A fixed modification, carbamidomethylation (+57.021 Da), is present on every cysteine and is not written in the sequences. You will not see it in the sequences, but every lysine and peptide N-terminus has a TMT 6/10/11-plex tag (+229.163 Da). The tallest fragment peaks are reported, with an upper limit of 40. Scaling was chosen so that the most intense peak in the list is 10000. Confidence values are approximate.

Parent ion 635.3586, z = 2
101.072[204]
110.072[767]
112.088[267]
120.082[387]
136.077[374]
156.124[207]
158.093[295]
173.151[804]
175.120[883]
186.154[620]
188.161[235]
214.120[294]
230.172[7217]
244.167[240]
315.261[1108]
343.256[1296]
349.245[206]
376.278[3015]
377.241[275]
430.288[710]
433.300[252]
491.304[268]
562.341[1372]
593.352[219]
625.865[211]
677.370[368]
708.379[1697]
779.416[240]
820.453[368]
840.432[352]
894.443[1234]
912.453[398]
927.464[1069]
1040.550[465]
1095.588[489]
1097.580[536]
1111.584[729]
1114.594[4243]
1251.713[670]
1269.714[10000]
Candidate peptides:
  LSYDADK	almost certain
Chemical formula: C51[13C]8H94N10[15N]2O18 | Precursor error: +0.7 ppm | Backbone bonds with an ion: 6 of 6 | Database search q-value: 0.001 | Organism: Cupriavidus necator | Neutral mass: 1268.703 Da | Order not shown by the fragments: none
Ions assigned: {"immonium Y": 136.077, "tag ion": 230.172, "a1": 315.261, "b1": 343.256, "y1": 376.278, "b2": 430.288, "y2": 491.304, "y3": 562.341, "b3": 593.352, "y4": 677.370, "b4": 708.379, "b5": 779.416, "y5": 840.432, "b6": 894.443, "y6": 927.464, "p": 1269.714}

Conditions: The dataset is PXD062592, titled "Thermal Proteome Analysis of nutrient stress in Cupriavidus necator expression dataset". Sample origin: Cupriavidus necator H16. Recorded for this sample: strain: H16; material: cells. The protease here was trypsin. Instrument | Q Exactive. These are deconvoluted peaks, so an ion of higher charge, the precursor included, can appear at its 1+ m/z.